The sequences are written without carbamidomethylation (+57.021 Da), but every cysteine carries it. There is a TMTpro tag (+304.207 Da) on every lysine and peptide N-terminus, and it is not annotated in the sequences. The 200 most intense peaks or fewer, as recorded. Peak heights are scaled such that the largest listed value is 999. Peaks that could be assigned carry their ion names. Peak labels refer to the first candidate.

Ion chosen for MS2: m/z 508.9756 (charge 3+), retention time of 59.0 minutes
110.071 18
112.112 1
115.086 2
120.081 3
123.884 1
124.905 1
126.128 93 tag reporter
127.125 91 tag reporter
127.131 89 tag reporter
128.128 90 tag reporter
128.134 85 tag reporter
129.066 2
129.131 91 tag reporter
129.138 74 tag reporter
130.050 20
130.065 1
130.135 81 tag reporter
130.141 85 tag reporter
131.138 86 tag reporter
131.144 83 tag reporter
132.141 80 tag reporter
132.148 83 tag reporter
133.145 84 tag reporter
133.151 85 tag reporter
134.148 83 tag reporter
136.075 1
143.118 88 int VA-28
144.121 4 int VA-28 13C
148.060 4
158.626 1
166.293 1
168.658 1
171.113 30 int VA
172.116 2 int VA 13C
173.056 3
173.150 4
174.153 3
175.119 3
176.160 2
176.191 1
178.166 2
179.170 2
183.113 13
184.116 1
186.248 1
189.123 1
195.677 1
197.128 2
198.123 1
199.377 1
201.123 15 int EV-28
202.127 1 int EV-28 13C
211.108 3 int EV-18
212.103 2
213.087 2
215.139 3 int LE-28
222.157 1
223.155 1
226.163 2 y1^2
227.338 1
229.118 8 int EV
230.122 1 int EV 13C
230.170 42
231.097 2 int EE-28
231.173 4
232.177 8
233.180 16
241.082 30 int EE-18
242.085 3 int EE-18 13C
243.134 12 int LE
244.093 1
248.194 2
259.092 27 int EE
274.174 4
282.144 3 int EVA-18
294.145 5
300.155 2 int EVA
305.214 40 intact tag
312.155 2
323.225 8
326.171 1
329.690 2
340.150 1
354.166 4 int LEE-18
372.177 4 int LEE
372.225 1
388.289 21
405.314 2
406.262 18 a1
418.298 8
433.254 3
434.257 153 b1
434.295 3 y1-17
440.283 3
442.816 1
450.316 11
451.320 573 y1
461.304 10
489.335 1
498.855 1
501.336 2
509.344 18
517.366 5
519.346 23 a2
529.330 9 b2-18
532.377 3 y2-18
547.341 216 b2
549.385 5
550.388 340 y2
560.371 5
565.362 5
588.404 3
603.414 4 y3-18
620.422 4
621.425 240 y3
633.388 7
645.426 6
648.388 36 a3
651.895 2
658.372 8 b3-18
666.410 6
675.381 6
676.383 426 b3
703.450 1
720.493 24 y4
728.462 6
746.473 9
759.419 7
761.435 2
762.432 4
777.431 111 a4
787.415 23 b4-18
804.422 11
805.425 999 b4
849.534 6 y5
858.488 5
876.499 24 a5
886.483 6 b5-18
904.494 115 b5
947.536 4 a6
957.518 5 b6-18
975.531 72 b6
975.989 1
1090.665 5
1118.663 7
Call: ELEEVAVK
P(correct): 99%
Other contenders: none
PTMs: only the fixed ones | Elemental formula: C56[13C]14H119N11[15N]4O21 | Calculated mass: 1523.9056 Da | Precursor mass error: -0.4 ppm | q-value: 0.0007 | Organism: Rattus norvegicus

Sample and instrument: The sample under study is from Rattus norvegicus. Recorded for this sample: material: hippocampus; time: young adult (8 weeks old at start); tmt mix: ethanol gavage and water gavage rats; fraction: 17. Cleaved with trypsin. Instrument for these spectra: Q Exactive HF.